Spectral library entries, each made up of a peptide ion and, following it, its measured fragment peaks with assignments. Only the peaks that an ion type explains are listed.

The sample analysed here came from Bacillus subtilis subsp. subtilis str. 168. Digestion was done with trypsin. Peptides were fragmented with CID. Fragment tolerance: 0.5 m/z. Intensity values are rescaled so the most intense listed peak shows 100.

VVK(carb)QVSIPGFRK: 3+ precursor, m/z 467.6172
171.2	9	a2
199.1	8	b2
302.7	92	y5++
333.8	12	b6-H2O++
359.3	9	y6++
370.3	7	b3
452.6	36	y8++
476.3	6	b9++
516.5	29	y9++
597.2	6	b5
602.0	100	y10++
604.4	75	y5
605.4	20	y5 isotope
651.5	19	y11++
666.3	28	b6-H2O
667.4	8	b6-H2O isotope
684.4	11	b6
Estimated confidence: good

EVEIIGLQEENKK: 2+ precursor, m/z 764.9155
340.2	10	b3-H2O
358.2	7	b3
389.3	5	y3
453.3	8	b4-H2O
471.2	10	b4
529.8	9	y9++
566.4	7	b5-H2O
586.3	17	y10++
623.3	6	b6-H2O
629.3	8	y5-H2O
647.3	10	y5
648.3	4	y5 isotope
651.0	25	y11++
700.7	16	y12++
755.9	88	prec-H2O++
888.6	12	y7
889.5	5	y7 isotope
927.6	7	y8-H2O
928.6	12	y8-NH3
945.5	100	y8
946.5	30	y8 isotope
1041.6	6	y9-NH3
1058.6	50	y9
1059.7	20	y9 isotope
1171.8	12	y10
1300.8	4	y11
Estimated confidence: firm